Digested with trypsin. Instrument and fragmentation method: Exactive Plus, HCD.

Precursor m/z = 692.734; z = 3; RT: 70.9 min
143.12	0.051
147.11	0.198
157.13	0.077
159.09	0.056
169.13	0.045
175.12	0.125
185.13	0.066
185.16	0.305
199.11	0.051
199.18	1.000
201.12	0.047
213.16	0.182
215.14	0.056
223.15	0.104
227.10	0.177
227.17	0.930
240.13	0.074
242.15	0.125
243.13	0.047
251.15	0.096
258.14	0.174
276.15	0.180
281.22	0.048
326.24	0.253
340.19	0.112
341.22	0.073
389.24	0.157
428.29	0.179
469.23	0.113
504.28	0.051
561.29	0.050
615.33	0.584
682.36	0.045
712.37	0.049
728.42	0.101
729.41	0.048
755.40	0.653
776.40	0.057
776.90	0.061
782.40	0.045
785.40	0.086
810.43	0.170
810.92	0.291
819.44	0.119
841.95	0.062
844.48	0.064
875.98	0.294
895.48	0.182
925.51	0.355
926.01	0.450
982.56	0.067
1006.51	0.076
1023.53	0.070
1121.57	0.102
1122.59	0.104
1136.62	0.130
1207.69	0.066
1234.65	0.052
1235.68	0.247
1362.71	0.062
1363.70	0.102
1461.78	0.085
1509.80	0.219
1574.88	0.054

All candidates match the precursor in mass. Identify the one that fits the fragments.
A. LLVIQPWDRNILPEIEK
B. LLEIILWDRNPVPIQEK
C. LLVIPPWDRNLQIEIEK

Candidate A.

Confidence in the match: high
Labelled peaks:
  147.11 y1
  276.15 y2
  389.24 y3
  615.33 y5
  728.42 y6
  1509.80 y12
  755.40 y12++
  819.44 y13++
  875.98 y14++
  925.51 y15++
  227.17 b2
  326.24 b3
  1235.68 b10
  844.48 b14++
  258.14 y2-H2O
  810.43 y13-H2O++
  810.92 y13-NH3++
  199.18 a2
  1207.69 a10
  185.16 int(LV-CO)
  199.11 int(PE-CO)
  213.16 int(LV)
  215.14 int(EI-CO)
  227.10 int(PE)
  242.15 int(IQ)
  243.13 int(EI)
  340.19 int(LPE)
  341.22 int(VIQ)
  469.23 int(PEIE)
  782.40 int(PWDRNI)
  159.09 imm(W)
  926.01 y15++ isotope